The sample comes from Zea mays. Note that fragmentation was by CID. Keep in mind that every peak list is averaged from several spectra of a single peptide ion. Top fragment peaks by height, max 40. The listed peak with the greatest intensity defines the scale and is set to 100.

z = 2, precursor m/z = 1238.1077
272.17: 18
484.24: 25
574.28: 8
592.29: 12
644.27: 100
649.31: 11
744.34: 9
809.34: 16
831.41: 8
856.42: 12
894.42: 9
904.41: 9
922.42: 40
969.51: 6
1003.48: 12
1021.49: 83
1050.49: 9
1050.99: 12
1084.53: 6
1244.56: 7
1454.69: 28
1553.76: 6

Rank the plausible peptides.
1) YLVSEGC(+57.02)IVPLC(+57.02)DLLVC(+57.02)PDPR: very high

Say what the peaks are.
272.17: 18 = y2
484.24: 25 = y4
574.28: 8 = b5-H2O
592.29: 12 = b5
644.27: 100 = y5
649.31: 11 = b6
744.34: 9 = ?
809.34: 16 = b7
831.41: 8 = ?
856.42: 12 = y7
894.42: 9 = a8
904.41: 9 = b8-H2O
922.42: 40 = b8
969.51: 6 = y8
1003.48: 12 = b9-H2O
1021.49: 83 = b9
1050.49: 9 = y18²⁺
1050.99: 12 = y18²⁺ iso1
1084.53: 6 = y9
1244.56: 7 = y10
1454.69: 28 = y12
1553.76: 6 = y13

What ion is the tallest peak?
Identity of m/z 644.27: y5 - the last 5 residues (CPDPR), charge 1+.